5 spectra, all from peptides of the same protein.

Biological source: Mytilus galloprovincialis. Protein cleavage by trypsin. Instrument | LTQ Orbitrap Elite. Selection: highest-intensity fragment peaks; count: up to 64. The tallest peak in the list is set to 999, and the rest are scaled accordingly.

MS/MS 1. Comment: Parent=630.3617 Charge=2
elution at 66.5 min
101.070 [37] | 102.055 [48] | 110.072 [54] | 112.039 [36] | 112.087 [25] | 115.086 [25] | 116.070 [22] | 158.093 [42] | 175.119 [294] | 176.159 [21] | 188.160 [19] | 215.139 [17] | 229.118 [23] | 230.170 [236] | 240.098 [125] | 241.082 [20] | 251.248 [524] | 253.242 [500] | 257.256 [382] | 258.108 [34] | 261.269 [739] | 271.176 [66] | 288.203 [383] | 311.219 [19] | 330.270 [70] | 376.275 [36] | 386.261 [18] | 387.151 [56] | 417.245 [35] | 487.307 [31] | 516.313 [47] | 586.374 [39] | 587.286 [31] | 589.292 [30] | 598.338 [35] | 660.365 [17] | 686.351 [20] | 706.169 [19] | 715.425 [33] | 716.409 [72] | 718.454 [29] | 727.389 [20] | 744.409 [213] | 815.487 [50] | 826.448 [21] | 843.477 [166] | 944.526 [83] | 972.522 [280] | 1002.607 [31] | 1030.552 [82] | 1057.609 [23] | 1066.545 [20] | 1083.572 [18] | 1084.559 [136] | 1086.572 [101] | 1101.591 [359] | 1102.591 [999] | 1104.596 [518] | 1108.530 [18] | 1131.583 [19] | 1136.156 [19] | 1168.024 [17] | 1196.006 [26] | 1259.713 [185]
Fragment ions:
- 175.119: y1 +R
- 288.203: y2 +I
- 417.245: y3 +E
- 516.313: y4 +V
- 1002.607: y6 +EK[TMT6plex]
- 258.108: b2 +[Acetyl]-SQ
- 387.151: b3 +E
- 744.409: b4 +K[TMT6plex]
- 843.477: b5 +V
- 972.522: b6 +E
- 158.093: y1-NH3
- 271.176: y2-NH3
- 240.098: b2-H2O
- 241.082: b2-NH3
- 727.389: b4-NH3
- 826.448: b5-NH3
- 102.055: a1
- 716.409: a4
- 815.487: a5
- 944.526: a6
- 1259.713: precursor
- 586.374: internal EK[TMT6plex]V
- 101.070: imm Q
- 112.087: imm R-NH3
- 230.170: tag ion
Best match: [Acetyl]-SQEK[TMT6plex]VEIR (99%)

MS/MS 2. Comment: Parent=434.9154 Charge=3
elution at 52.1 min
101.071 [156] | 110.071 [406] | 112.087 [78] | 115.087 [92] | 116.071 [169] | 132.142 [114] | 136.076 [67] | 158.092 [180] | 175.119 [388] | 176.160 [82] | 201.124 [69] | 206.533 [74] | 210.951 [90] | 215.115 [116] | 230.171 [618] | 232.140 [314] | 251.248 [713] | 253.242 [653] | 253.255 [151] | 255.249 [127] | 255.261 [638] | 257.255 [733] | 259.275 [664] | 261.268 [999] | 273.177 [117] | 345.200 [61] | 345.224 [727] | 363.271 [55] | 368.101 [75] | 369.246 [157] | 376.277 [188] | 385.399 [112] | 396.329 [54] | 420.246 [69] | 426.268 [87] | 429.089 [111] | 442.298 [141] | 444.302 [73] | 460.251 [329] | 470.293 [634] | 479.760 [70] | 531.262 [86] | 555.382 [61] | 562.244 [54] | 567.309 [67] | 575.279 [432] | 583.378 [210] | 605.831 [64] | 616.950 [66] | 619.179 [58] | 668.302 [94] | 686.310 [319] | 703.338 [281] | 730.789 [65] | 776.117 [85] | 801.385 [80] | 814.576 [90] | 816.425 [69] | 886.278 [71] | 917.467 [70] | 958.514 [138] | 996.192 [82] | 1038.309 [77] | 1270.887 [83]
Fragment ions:
- 175.119: y1 +R
- 232.140: y2 +G
- 345.224: y3 +I
- 460.251: y4 +D
- 575.279: y5 +D
- 703.338: y6 +Q
- 816.425: y7 +L
- 917.467: y8 +T
- 958.514: b6
- 479.760: b6^2
- 158.092: y1-NH3
- 215.115: y2-NH3
- 686.310: y6-NH3
- 470.293: b2-NH3
- 583.378: b3-NH3
- 101.071: imm Q
- 112.087: imm R-NH3
- 230.171: tag ion
Best match: [TMT6plex]-RTLQDDIGR (99%)

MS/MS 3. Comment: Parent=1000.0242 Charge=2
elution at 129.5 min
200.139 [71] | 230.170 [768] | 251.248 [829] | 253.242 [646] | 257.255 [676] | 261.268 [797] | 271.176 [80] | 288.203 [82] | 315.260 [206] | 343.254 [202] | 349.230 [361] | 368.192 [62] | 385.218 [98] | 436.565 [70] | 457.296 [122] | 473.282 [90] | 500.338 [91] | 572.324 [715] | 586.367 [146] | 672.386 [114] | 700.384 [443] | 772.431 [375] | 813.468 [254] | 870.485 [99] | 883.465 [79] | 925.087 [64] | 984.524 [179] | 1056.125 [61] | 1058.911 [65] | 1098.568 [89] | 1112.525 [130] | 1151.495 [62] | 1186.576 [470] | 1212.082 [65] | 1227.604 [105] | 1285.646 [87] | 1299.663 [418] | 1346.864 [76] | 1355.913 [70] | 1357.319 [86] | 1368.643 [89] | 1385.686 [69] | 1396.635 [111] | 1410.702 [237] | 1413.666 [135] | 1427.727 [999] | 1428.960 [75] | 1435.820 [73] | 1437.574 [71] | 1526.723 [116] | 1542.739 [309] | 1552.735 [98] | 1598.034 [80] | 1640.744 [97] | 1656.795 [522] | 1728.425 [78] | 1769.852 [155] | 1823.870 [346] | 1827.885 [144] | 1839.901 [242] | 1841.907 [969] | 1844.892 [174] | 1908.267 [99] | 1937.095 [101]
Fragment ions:
- 288.203: y2 +LR
- 473.282: y4 +AN
- 586.367: y5 +L
- 772.431: y7 +GE
- 1186.576: y11
- 1299.663: y12 +L
- 1427.727: y13 +Q
- 1542.739: y14 +D
- 1656.795: y15 +N
- 343.254: b1 +[TMT6plex]-L
- 457.296: b2 +N
- 572.324: b3 +D
- 700.384: b4 +Q
- 813.468: b5 +L
- 870.485: b6 +G
- 984.524: b7 +N
- 1098.568: b8 +N
- 1227.604: b9 +E
- 1413.666: b11 +GE
- 271.176: y2-NH3
- 385.218: y3-NH3
- 883.465: y8-H2O
- 1112.525: y10-NH3
- 1410.702: y13-NH3
- 1396.635: b11-NH3
- 315.260: a1
- 672.386: a4
- 1385.686: a11
- 230.170: tag ion
Best match: [TMT6plex]-LNDQLGNNEGELANLR (99%)

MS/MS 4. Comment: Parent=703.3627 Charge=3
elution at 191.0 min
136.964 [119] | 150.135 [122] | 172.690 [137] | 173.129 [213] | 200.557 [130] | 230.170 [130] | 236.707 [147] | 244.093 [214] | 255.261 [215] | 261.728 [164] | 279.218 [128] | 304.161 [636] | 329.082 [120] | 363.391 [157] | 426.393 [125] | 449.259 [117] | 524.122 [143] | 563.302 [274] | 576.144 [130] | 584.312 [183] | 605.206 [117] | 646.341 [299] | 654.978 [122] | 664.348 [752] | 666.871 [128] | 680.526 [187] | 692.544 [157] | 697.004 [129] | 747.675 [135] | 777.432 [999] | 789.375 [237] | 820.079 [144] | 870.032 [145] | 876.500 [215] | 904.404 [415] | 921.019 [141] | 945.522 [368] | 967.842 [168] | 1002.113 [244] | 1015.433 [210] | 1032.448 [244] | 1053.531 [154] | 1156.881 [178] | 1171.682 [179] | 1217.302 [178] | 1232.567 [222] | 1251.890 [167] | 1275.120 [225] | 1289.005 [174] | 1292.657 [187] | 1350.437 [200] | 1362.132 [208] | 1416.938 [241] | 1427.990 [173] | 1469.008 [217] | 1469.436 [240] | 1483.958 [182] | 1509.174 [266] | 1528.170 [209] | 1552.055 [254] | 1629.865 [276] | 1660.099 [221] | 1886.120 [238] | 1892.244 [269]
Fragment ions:
- 304.161: y2 +ER
- 789.375: y6
- 904.404: y7 +D
- 1032.448: y8 +Q
- 1232.567: y10 +SL
- 563.302: b3 +[TMT6plex]-FDA
- 664.348: b4 +T
- 777.432: b5 +L
- 876.500: b6 +V
- 1015.433: y8-NH3
- 646.341: b4-H2O
- 945.522: b7-H2O
- 230.170: tag ion
Best match: [TMT6plex]-FDATLVSLQDQLEDER (99%)

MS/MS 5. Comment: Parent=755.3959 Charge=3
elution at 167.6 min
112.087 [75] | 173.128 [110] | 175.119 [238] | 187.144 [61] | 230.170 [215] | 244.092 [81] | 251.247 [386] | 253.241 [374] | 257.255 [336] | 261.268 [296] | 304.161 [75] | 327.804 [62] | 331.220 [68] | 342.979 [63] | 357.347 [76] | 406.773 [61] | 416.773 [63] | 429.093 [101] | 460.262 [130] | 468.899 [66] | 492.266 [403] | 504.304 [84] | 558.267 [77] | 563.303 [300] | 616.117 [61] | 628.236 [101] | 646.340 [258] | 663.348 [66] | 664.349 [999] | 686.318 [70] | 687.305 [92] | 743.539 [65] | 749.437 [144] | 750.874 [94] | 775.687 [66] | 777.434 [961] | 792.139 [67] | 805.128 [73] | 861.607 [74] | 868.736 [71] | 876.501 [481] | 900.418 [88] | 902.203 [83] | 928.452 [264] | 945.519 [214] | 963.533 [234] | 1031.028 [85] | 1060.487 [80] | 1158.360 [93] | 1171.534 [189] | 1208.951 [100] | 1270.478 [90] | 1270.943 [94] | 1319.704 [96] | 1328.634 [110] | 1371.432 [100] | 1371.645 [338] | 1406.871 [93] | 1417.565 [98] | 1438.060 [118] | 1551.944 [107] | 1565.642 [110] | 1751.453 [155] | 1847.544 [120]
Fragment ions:
- 175.119: y1 +R
- 331.220: y2 +R
- 460.262: y3 +E
- 492.266: b2 +[TMT6plex]-FD
- 563.303: b3 +A
- 664.349: b4 +T
- 777.434: b5 +L
- 876.501: b6 +V
- 963.533: b7 +S
- 1319.704: b10 +LQD
- 558.267: y4-NH3
- 686.318: y5-H2O
- 687.305: y5-NH3
- 928.452: y7-NH3
- 1171.534: y9-NH3
- 1371.645: y11-NH3
- 646.340: b4-H2O
- 945.519: b7-H2O
- 749.437: a5
- 244.092: internal QD
- 112.087: imm R-NH3
- 230.170: tag ion
Best match: [TMT6plex]-FDATLVSLQDQLEDERR (99%)

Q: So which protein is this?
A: Uncharacterized protein (MGAL_10B077567, A0A8B6HIW0).

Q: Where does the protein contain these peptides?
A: SQEKVEIR (2-9), FDATLVSLQDQLEDER (152-167), FDATLVSLQDQLEDERR (152-168), LNDQLGNNEGELANLR (187-202), RTLQDDIGR (220-228).

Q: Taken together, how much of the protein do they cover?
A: The peptides include 50 of the 599 residues of the protein (8%).